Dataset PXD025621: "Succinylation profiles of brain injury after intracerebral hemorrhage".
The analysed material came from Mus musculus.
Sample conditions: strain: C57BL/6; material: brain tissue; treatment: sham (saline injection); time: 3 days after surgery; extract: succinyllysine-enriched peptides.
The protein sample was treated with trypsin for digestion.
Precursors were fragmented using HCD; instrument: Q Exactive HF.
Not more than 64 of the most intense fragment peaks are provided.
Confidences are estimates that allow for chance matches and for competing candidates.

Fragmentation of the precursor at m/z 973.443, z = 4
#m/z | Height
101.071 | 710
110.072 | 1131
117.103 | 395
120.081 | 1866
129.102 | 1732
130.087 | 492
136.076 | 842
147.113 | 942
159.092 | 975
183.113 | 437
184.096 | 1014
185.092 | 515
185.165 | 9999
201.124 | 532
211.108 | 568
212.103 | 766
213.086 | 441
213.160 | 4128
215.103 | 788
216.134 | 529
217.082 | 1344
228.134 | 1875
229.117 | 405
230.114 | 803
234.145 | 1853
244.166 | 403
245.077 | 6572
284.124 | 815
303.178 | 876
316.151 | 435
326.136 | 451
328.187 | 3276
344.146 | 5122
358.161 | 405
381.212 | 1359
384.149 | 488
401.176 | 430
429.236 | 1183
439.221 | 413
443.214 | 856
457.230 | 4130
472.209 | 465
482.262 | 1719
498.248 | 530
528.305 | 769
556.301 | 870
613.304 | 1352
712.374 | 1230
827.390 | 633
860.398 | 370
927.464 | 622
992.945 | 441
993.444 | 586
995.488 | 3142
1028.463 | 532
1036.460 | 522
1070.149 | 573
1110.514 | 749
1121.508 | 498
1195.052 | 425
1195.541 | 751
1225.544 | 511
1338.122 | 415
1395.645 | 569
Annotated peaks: y1 = 147.113, y2 = 234.145, y3 = 381.212, y4 = 482.262, y5 = 613.304, y6 = 712.374, y7 = 827.390, y9 = 995.488, y9^2 = 498.248, y10 = 1110.514, y11 = 1225.544, y13 = 1395.645, y17^2 = 992.945, y18^2 = 1028.463, y19^2 = 1121.508, y20^2 = 1195.052, b2 = 213.160, b3 = 328.187, b4 = 457.230, b5 = 556.301, y1-H2O = 129.102, y1-NH3 = 130.087, y2-H2O = 216.134, b4-H2O = 439.221, a2 = 185.165, a4 = 429.236, a5 = 528.305, int. DP-CO = 185.092, int. EV-CO = 201.124, int. EV-H2O = 211.108, int. QT-H2O = 212.103, int. DP = 213.086, int. VD = 215.103, int. DE-CO = 217.082, int. VQ = 228.134, int. EV = 229.117, int. QT = 230.114, int. DE = 245.077, int. DPA = 284.124, int. VDE-H2O = 326.136, int. VDE = 344.146, int. VDEV = 443.214, immonium Q = 101.071, immonium H = 110.072, immonium F = 120.081, immonium W = 159.092, y17^2+i = 993.444
Interpretation: LVDEVQTGGGC[Carbamidomethyl]TGK[Succinyl]FWAHEHWGLDDPADVMTFSK, probability 90%
Calculated monoisotopic mass: 3889.7352 Da | Cleavages seen: 19 of 33 | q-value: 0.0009 | From protein: 4-aminobutyrate aminotransferase, mitochondrial (Abat, P61922) | Protein positions: 324-357 | Protein's organism: Mus musculus | Measured neutral mass: 3889.743 Da | Peptide ends: one end was not made by the enzyme | Order not shown by the fragments: L1-V2, Q6-K14, H18-W21, G22-L23, P26-A27